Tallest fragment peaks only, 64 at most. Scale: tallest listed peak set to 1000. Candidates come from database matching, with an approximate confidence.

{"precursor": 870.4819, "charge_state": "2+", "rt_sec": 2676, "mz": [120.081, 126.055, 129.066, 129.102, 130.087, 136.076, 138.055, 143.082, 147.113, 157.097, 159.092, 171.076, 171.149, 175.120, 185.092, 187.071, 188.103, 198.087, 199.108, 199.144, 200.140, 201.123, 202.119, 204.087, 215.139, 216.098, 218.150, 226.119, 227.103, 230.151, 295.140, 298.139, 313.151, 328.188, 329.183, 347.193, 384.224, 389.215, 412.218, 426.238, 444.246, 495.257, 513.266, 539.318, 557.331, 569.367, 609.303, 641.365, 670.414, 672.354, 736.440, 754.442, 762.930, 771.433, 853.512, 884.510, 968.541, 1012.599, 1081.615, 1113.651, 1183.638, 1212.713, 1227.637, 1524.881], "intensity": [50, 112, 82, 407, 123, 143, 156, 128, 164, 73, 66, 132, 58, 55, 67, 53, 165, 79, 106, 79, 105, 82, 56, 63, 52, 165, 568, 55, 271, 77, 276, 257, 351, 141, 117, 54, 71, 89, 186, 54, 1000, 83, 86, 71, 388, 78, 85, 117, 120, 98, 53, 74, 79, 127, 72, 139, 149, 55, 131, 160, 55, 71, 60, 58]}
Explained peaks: y1 = 147.113; y2 = 218.150; y3 = 347.193; y4 = 444.246; y5 = 557.331; y6 = 672.354; y7 = 771.433; y8 = 884.510; y9 = 1012.599; y10 = 1113.651; y11 = 1212.713; y14 = 1524.881; y14(2+) = 762.930; b2 = 216.098; b3 = 313.151; b11 = 1183.638; y1-H2O = 129.102; y1-NH3 = 130.087; y2-H2O = 200.140; y2-NH3 = 201.123; y3-H2O = 329.183; y4-H2O = 426.238; y5-H2O = 539.318; b2-H2O = 198.087; b3-H2O = 295.140; b6-H2O = 609.303; a2 = 188.103; internal-PS-CO = 157.097; internal-PS = 185.092; internal-TP = 199.108; internal-PE = 227.103; internal-TK = 230.151; internal-PEA = 298.139; internal-IVD = 328.188; internal-PSQV = 412.218; internal-PSQVT = 513.266; internal-PSQVTK = 641.365
Peptide: NTPSQVTKIVDIPEAK, 0.99
Modifications: none; Bonds covered: 13 of 15; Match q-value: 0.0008; Neutral mass: 1738.949 Da

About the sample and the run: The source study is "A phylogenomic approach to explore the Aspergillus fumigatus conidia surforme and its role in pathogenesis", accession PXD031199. Digested with trypsin. The instrument in this experiment was Q Exactive HF.